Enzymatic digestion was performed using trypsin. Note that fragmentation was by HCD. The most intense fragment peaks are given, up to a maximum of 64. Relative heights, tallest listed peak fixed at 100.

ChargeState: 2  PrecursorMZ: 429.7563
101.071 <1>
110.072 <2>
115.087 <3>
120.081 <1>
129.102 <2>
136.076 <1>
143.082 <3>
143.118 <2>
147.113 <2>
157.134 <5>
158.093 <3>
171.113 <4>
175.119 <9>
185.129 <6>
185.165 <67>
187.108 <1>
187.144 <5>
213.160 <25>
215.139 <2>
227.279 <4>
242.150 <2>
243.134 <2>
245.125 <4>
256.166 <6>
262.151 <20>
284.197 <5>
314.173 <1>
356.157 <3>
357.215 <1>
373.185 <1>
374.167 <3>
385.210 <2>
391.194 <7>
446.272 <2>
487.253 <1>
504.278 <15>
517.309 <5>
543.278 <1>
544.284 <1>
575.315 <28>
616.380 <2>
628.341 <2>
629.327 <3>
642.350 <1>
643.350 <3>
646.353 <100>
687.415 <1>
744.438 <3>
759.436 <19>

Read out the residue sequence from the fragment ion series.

The precursor sits at m/z 429.7563 with charge 2+, so the neutral mass is 857.498 Da.

y series from the C-terminal end, starting value H2O + H+ (19.018):
y1 175.119: +156.101 = R
y2 262.151: +87.032 = S
y3 391.194: +129.043 = E
y4 504.278: +113.084 = L/I
y5 575.315: +71.037 = A
y6 646.353: +71.038 = A
y7 759.436: +113.083 = L/I
The gap from the last y ion to the whole peptide (MH+) is 99.07, which corresponds to V

b series, N-terminal residue first, counted from a proton (1.007):
b2 213.160: +212.153 = a gap, perhaps L/I + V
b3 284.197: +71.037 = A

The peptide that matches is VLAALESR, with a calculated mass of 857.497 Da. Caveat: nothing in these steps tells L from I.

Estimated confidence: 99%
Fragment matches: [(646.353, "y6"), (185.165, "a2"), (575.315, "y5"), (213.160, "b2"), (262.151, "y2"), (759.436, "y7"), (504.278, "y4"), (175.119, "y1"), (391.194, "y3"), (185.129, "LA internal"), (256.166, "LAA internal"), (157.134, "LA-CO internal"), (284.197, "b3"), (245.125, "y2-NH3"), (115.087, "AA-CO internal"), (158.093, "y1-NH3"), (629.327, "y6-NH3"), (374.167, "y3-NH3"), (143.082, "AA internal"), (628.341, "y6-H2O"), (243.134, "LE internal"), (215.139, "LE-CO internal"), (385.210, "AALE internal"), (487.253, "y4-NH3"), (314.173, "ALE internal"), (373.185, "y3-H2O")]